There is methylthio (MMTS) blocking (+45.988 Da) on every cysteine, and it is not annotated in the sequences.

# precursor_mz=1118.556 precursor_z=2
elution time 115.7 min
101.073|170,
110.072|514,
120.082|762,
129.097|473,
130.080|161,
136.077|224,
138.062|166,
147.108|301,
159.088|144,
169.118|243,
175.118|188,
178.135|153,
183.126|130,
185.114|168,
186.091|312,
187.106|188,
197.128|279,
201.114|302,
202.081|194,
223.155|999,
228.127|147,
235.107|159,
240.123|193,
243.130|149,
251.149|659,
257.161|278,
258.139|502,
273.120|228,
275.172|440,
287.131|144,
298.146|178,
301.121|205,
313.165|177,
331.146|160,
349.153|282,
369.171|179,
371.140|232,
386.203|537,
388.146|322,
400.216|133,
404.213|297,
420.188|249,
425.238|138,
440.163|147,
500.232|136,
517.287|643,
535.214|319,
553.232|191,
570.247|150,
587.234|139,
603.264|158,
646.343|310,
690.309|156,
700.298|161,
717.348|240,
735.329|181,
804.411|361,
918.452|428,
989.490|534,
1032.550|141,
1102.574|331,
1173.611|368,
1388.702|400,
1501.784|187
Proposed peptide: FSNADSLLSQALANSAELEQK - 99%
Share of listed intensity explained: 41%; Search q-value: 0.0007; Observed mass: 2235.097 Da; Residues the ladder does not order: F1-S2, S6-L7, S9-Q10, S15-A16, E17-L18, Q20-K21
Explained peaks: imm(F) at 120.08; b2 at 235.11; y2-H2O at 257.16; int(SNA) at 273.12; y2 at 275.17; b3 at 349.15; y3-H2O at 386.20; int(SNAD) at 388.15; int(LSQA) at 400.22; y3 at 404.21; b4 at 420.19; int(ELEQ) at 500.23; b5 at 535.21; y5 at 646.34; b7 at 735.33; y7 at 804.41; y8 at 918.45; y9 at 989.49; y10 at 1102.57; y11 at 1173.61; y13 at 1388.70; y14 at 1501.78

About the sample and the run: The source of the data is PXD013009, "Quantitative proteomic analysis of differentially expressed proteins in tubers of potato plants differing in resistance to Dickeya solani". The biological material was derived from Solanum tuberosum. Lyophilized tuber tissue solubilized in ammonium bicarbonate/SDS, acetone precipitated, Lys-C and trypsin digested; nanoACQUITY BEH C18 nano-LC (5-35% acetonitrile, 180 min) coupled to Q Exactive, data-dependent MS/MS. enzyme=trypsin. The instrument in this experiment was Q Exactive.